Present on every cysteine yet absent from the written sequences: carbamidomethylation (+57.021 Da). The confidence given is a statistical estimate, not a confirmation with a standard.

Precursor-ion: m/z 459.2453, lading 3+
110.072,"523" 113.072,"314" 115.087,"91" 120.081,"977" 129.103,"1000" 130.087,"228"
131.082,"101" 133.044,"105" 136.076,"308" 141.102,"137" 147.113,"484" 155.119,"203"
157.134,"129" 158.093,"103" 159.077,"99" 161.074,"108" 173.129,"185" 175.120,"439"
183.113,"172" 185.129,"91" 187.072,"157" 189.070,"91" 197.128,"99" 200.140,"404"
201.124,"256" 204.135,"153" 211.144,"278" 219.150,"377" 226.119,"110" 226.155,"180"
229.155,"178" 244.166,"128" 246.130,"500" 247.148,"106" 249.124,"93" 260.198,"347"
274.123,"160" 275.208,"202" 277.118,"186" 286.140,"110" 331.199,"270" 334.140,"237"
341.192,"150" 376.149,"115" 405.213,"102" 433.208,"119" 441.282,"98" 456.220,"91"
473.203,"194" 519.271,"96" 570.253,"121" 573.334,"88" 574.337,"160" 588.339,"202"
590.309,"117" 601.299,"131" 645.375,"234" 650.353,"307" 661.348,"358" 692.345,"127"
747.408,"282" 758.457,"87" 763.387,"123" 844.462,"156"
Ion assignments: y1 +K at 147.11 | y2 +K at 275.21 | y5 +PYD at 650.35 | y6 +P at 747.41 | y7 +P at 844.46 | b2 +VF at 247.15 | b4 +EG at 433.21 | y1-H2O at 129.10 | y1-NH3 at 130.09 | a2 at 219.15 | a4 at 405.21 | EGV internal at 286.14 | FEG internal at 334.14 | PYD internal at 376.15 | PPYD internal at 473.20 | PPYDK internal at 601.30 | immonium F at 120.08 | immonium Y at 136.08
Best hit: VFEGVPPPYDKK, confident
Mods: none | Monoisotopic mass: 1374.7184 Da | Error: -3.1 ppm | Explained intensity: 39% | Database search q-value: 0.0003 | Measured neutral mass: 1374.714 Da

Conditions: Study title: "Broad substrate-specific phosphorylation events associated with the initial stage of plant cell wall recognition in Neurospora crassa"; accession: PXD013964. The biological material was derived from Neurospora crassa. Conditions of this sample: strain: FGSC 2489; genotype: wild type; medium: Vogel's salts, pre-grown on 2% sucrose; treatment: cellobiose; dose: 0.5%; time: 2 minute. Proteins were digested with trypsin. What were the spectra measured on? Q Exactive.